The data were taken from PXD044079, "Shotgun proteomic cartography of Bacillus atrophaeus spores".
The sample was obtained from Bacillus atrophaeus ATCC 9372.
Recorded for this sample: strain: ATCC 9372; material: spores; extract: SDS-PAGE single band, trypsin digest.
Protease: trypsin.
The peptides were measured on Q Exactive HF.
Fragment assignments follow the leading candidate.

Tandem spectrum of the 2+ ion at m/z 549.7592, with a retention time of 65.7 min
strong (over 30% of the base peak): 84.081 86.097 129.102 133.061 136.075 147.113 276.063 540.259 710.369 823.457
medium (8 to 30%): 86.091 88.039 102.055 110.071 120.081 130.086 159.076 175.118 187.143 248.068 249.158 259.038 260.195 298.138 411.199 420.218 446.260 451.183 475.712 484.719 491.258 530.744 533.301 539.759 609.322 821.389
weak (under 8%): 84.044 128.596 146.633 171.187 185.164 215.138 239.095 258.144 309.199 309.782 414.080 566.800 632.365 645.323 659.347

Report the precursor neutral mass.
Evaluating 2 × (m/z − 1.00728) gives 1097.504 Da.

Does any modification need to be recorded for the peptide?
Yes. Modification entry: carbamidomethylation on C2.

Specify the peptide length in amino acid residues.
Residues: 9.

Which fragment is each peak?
{"86.097": "imm(L/I)", "710.369": "y6", "136.075": "imm(Y)", "129.102": "y1-H2O", "276.063": "b2", "84.081": "imm(K-NH3)", "823.457": "y7", "147.113": "y1", "260.195": "y2", "446.260": "y4", "609.322": "y5", "88.039": "a1", "102.055": "imm(E)", "130.086": "y1-NH3", "451.183": "TYGE internal", "248.068": "a2", "187.143": "LT-CO internal", "215.138": "LT internal", "84.044": "imm(E-H2O)"}

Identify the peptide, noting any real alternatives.
DC(cam)LTYGELK
Assignment confidence: 0.99